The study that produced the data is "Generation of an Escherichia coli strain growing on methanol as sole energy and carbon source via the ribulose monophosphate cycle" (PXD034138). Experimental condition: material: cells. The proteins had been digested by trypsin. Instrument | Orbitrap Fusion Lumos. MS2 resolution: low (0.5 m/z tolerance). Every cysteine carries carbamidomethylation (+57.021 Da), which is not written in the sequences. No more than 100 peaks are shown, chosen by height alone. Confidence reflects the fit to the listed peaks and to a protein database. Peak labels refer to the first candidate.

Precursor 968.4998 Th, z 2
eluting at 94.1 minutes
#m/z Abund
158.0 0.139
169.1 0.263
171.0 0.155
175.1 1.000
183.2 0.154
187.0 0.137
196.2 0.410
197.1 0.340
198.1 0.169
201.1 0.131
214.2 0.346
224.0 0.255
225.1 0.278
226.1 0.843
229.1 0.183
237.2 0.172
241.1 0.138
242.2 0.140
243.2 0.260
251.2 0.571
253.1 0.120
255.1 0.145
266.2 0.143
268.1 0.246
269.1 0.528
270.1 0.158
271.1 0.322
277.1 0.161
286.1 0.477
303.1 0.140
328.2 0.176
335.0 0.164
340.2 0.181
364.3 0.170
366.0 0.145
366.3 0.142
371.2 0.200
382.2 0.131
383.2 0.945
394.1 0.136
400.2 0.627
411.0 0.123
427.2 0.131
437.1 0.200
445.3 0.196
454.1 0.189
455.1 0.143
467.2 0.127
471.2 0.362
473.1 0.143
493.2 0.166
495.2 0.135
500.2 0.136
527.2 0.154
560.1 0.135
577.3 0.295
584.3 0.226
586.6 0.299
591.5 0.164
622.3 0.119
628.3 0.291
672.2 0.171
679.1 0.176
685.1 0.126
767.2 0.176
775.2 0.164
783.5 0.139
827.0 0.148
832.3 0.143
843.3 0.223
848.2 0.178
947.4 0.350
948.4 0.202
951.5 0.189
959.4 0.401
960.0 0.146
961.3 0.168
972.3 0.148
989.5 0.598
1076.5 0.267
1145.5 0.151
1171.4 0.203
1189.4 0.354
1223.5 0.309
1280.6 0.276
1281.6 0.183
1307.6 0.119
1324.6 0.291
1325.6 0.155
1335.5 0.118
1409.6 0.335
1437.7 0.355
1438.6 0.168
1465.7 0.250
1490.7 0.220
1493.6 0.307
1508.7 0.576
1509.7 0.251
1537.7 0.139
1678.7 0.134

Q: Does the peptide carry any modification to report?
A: None.

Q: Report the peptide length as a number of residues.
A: 16 amino acid residues.

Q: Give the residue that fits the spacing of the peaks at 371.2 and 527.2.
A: Peak-to-peak difference 156.0; matches arginine (R), residue mass 156.1.

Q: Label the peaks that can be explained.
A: y1 175.1, y2 303.1, y3 400.2, y4 471.2, y5 584.3, y8 947.4, y9 1076.5, y10 1223.5, y11 1280.6, y12 1409.6, y13(2+) 783.5, b2 242.2, b3 371.2, b4 527.2, b8 989.5, b10 1189.4, b12 1465.7, y1-NH3 158.0, y2-NH3 286.1, y3-H2O 382.2, y4-NH3 454.1, b2-H2O 224.0, b2-NH3 225.1, b7-NH3 843.3, b8-NH3 972.3, b10-H2O 1171.4, b11-NH3 1335.5, a2 214.2, a5 628.3, a7 832.3, y7 or y14(2+) 848.2, precursor-H2O(2+) 959.4, y8 13C 948.4, y11 13C 1281.6

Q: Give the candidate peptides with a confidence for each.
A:
1. QLEREGFEVTYLAPQR (99%)

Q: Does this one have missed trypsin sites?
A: 1, namely after R4.

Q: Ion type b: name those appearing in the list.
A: b2, b3, b4, b8, b10 and b12.

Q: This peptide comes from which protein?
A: Cysteine desulfurase IscS (iscS, P0A6B9), residues 113 to 128.

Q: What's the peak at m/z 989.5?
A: At m/z 989.5 the ion is b8, which denotes the first 8 residues (QLEREGFE), charge 1+.